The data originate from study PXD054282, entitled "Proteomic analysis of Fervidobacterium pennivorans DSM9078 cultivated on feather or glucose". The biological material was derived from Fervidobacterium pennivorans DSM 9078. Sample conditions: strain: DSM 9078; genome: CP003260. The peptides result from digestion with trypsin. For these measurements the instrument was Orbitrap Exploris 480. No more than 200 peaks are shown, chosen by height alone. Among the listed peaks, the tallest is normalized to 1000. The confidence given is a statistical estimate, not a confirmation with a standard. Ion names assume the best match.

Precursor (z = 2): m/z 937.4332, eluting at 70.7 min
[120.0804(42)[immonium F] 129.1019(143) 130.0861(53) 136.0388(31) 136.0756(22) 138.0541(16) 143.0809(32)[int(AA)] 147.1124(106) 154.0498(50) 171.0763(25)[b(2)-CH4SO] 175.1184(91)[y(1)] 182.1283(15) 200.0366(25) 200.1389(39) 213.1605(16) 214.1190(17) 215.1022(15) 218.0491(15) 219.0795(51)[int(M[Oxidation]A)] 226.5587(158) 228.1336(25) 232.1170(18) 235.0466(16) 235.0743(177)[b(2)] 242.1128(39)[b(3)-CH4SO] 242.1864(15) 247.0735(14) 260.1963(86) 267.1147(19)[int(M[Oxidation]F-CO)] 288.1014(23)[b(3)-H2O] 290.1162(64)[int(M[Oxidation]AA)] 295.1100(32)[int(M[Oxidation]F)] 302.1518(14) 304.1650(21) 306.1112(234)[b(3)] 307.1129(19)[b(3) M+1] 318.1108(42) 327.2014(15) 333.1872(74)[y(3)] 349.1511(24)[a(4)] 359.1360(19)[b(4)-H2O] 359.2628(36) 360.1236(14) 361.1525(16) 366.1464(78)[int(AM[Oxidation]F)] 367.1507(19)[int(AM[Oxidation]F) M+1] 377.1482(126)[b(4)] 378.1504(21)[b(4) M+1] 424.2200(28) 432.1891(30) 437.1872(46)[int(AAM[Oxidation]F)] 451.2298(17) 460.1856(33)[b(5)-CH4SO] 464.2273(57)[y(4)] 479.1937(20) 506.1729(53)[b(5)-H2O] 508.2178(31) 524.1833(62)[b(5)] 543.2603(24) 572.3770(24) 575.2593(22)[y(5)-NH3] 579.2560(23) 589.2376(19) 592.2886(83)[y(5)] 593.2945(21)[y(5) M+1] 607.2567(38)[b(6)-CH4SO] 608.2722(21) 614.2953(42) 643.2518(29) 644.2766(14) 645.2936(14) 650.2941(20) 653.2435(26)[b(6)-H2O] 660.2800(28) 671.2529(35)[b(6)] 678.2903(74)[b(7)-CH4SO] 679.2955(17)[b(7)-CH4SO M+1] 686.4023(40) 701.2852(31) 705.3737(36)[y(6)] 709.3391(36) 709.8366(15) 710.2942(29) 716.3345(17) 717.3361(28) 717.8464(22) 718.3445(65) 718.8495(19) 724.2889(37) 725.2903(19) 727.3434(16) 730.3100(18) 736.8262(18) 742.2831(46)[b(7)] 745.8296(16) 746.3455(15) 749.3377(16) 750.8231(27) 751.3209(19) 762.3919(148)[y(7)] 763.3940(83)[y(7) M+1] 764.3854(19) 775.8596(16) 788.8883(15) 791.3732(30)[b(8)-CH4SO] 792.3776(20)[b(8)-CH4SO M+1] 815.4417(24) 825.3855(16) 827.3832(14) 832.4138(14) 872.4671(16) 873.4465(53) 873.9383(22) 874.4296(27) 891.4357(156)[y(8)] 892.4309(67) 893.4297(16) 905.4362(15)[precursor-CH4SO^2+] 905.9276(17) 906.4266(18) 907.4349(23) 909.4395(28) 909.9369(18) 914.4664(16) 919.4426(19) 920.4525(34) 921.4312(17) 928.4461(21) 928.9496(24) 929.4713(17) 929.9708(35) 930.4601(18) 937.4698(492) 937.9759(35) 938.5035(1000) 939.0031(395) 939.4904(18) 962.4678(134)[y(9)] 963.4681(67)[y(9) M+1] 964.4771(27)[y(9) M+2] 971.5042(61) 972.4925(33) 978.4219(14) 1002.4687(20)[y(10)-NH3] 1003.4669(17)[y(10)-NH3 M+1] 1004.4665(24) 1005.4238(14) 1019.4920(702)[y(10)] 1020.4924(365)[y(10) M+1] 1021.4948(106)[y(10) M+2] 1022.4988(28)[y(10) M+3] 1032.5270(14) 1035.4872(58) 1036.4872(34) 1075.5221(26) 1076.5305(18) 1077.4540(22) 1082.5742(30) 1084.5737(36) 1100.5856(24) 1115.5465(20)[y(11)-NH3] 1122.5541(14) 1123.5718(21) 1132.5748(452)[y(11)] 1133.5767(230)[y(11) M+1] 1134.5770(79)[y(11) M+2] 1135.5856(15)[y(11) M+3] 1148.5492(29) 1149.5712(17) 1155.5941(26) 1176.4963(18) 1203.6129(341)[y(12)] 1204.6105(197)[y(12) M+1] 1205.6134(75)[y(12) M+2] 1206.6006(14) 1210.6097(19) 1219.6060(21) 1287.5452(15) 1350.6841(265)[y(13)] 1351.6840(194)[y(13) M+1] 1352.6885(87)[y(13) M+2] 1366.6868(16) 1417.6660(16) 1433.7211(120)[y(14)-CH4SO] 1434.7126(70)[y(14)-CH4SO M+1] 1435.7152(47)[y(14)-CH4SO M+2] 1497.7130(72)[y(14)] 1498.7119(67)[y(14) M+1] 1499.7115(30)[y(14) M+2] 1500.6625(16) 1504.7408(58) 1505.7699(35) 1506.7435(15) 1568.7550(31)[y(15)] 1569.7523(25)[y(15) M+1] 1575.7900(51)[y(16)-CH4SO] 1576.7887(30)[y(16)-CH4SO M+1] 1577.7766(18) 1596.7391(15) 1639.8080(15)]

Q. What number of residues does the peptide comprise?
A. Its length is 18 residues.

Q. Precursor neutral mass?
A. In daltons, 1872.852, from (m/z − 1.00728) × 2.

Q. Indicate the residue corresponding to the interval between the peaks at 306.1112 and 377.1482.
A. Gap of 71.0370 observed, consistent with residue mass 71.0371 for alanine (A).

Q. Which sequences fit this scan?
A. SM[Oxidation]AAM[Oxidation]FALGAEGIQMGTR (prob. 99%)

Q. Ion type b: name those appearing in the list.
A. b2, b3, b4, b5, b6 and b7.

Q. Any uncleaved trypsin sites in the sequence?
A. No site was missed.